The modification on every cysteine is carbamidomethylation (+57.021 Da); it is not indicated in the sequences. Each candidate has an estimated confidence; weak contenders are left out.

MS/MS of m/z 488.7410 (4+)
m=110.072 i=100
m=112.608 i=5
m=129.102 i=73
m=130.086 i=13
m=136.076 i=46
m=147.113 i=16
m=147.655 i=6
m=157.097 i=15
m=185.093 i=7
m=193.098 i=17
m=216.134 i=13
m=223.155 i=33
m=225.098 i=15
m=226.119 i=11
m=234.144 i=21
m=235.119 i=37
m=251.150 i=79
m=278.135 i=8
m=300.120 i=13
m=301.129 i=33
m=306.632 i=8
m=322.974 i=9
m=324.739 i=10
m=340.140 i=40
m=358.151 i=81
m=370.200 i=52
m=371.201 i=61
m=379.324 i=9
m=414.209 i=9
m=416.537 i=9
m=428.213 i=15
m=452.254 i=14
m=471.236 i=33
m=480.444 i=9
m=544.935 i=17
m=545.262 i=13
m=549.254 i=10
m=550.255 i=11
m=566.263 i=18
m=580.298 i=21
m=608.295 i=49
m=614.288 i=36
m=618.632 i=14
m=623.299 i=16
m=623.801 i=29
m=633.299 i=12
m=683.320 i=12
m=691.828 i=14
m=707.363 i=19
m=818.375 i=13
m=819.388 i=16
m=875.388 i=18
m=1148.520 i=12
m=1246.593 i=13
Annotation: [(110.072, "imm. H"), (358.151, "int. GYH"), (251.150, "int. HL"), (129.102, "a2"), (371.201, "y3"), (136.076, "imm. Y"), (235.119, "int. HP"), (614.288, "y11-H2O++"), (301.129, "int. YH"), (223.155, "int. HL-CO"), (471.236, "int. GYHL"), (234.144, "y2"), (707.363, "b6"), (566.263, "y10-NH3++"), (544.935, "y14+++"), (623.299, "y11++"), (147.113, "y1"), (225.098, "int. HS"), (428.213, "int. PSDK"), (157.097, "b2"), (691.828, "y12++"), (130.086, "y1-NH3"), (216.134, "y2-H2O"), (300.120, "int. PSD"), (818.375, "y7"), (683.320, "y12-NH3++"), (1148.520, "y10"), (633.299, "y5"), (185.093, "int. PS")]
Proposed peptide: VGYHLHPSDKGQFDHSK [very high, 99%]
PTMs: none
Calculated mass: 1950.9337 Da

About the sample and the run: Material from Homo sapiens was analysed. Frag. method: HCD.